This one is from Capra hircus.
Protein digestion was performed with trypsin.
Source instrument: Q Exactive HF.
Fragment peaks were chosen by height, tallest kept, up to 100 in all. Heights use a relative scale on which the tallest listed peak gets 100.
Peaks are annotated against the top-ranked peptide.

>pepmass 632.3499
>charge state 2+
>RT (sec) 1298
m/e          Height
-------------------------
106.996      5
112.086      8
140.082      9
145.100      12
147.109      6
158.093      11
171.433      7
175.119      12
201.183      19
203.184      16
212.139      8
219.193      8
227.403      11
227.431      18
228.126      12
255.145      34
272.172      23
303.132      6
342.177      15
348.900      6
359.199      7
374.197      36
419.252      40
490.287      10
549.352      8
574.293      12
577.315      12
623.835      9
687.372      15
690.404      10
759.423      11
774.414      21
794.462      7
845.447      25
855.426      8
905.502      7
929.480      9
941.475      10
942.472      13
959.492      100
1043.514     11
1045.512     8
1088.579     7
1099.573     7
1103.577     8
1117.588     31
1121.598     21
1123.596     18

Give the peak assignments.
[(112.086, "Imm-R-NH3"), (158.093, "y_1-NH3"), (175.119, "y_1"), (255.145, "y_2-NH3"), (272.172, "y_2"), (342.177, "y_3-NH3"), (359.199, "y_3"), (419.252, "b_1"), (490.287, "b_2"), (574.293, "y_5"), (577.315, "b_3"), (623.835, "precursor-NH3++"), (687.372, "y_6"), (690.404, "b_4"), (759.423, "b_5-H2O"), (774.414, "y_7"), (845.447, "y_8"), (905.502, "b_6")]

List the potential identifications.
[iTRAQ8plex]-NASLSQSPR
ID confidence: very strong, 99%